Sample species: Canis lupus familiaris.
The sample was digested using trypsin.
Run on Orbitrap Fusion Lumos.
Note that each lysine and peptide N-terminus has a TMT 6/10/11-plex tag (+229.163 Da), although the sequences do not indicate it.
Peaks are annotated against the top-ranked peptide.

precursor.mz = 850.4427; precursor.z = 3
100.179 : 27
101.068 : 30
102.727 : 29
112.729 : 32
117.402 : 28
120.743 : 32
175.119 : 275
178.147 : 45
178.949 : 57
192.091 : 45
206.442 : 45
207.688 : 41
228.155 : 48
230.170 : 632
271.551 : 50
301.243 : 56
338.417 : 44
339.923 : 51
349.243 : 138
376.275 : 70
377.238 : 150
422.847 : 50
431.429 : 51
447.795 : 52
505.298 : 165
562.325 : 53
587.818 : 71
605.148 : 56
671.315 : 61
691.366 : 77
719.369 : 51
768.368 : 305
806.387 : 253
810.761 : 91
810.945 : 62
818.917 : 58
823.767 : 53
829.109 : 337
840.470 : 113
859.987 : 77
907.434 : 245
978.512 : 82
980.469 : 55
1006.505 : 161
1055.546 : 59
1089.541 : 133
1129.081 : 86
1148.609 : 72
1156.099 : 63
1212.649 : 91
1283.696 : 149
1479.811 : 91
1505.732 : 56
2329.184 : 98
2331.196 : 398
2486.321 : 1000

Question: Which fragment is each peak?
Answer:
175.119: y1 +R
671.315: y5
768.368: y6 +P
1212.649: y8 +SK
1283.696: y9 +A
377.238: b1 +F
505.298: b2 +Q
691.366: b4 +GE
806.387: b5 +D
907.434: b6 +T
1006.505: b7 +V
1479.811: y11-CH4SO
1089.541: b8-CH4SO
349.243: a1
978.512: a7
829.109: p-CH4SO 3+
230.170: tag ion

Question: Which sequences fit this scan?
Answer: FQGEDTVM[Oxidation]IASKPYAFDR
Chance of being right: 99%

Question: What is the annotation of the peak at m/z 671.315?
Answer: The peak at m/z 671.315 belongs to y5, i.e. the last 5 residues (YAFDR), charge 1+.

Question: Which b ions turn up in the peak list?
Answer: b1, b2, b4, b5, b6 and b7.

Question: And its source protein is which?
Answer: Kinesin-like protein (KIF5B, A0A8C0NXA2), residues 33 to 50.